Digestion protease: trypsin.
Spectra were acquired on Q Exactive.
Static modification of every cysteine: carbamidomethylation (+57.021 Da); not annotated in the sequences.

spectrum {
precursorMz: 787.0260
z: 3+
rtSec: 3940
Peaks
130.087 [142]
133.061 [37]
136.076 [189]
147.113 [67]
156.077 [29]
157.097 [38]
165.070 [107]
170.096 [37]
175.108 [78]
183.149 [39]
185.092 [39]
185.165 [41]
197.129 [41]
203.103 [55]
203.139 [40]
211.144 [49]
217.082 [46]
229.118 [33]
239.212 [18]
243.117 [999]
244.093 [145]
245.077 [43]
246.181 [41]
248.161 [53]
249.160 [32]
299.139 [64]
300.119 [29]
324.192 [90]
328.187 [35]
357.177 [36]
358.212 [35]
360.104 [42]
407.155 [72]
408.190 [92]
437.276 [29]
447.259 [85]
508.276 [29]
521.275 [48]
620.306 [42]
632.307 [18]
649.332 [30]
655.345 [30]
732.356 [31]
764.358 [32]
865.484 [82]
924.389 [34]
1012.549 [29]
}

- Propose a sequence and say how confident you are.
  1) (pyro)-QIVIDQYYLDNSCDQLCTK (prob. 0.99)

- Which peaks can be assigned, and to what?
  y1 +K (147.113); y2 +T (248.161); y3 +C (408.190); y4 +L (521.275); y5 +Q (649.332); y6 +D (764.358); y7 +C (924.389); b3 +(pyro)-QIV (324.192); b4 +I (437.276); y1-NH3 (130.087); y5-NH3 (632.307); a2 (197.129); int. VID (328.187); int. IDQ (357.177); int. DQY (407.155); imm(Y) (136.076)
Another precursor seems to contribute: TTDEDFPLFFDVK (2+), giving b2 (203.103); y2 (246.181); y4 (508.276); y5 (655.345); y7 (865.484); y8 (1012.549)